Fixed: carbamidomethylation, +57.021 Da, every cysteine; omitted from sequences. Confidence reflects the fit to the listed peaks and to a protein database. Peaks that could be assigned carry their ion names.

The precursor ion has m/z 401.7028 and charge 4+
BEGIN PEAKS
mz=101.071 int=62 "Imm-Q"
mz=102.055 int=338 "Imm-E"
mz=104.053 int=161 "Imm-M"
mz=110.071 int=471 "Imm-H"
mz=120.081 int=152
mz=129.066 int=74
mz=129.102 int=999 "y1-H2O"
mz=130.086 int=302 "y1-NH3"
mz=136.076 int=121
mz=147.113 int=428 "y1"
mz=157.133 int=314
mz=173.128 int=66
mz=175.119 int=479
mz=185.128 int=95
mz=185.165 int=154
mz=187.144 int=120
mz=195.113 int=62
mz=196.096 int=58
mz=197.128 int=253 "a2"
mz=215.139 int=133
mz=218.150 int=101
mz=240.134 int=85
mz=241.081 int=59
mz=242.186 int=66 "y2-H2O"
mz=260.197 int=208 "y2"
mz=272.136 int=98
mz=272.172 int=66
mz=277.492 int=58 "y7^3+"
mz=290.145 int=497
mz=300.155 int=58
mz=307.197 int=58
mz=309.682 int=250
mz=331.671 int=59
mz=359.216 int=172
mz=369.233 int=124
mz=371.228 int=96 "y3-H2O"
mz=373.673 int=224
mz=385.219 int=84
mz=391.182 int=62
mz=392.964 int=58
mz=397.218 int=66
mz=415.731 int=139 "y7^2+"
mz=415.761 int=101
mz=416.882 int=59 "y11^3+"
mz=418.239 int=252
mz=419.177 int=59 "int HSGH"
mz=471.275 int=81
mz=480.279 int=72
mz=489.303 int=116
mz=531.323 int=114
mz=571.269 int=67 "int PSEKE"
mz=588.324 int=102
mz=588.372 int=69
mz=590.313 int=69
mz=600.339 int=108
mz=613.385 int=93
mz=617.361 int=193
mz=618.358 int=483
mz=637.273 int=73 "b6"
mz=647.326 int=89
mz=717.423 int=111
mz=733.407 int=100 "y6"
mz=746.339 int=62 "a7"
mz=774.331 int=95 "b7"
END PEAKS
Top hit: [Gln->pyro-Glu]-QLMHSGHPSEKEIK [strong]
Modifications: cyclisation to pyroglutamate on the N-terminus; Theoretical neutral mass: 1602.7824 Da; Mass error: -0.2 ppm; Share of listed intensity explained: 41%; Backbone bonds with an ion: 6 of 13; Protein match: Spectrin beta chain, non-erythrocytic 1 (SPTBN1, Q01082); Protein positions: 914-927; Organism: Homo sapiens; Observed mass: 1602.782 Da

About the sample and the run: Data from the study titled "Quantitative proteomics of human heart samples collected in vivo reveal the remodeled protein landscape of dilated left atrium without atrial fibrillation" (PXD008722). The sample was sourced from Homo sapiens. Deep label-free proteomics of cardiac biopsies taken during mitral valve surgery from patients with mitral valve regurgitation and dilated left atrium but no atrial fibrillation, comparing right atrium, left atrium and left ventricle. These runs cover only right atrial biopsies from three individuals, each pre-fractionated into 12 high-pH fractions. Sample conditions: material: right atrium biopsy; clinical group: mitral valve regurgitation; fraction: 12. Proteins were subjected to digestion with trypsin. Fragmentation: HCD; instrument: Q Exactive.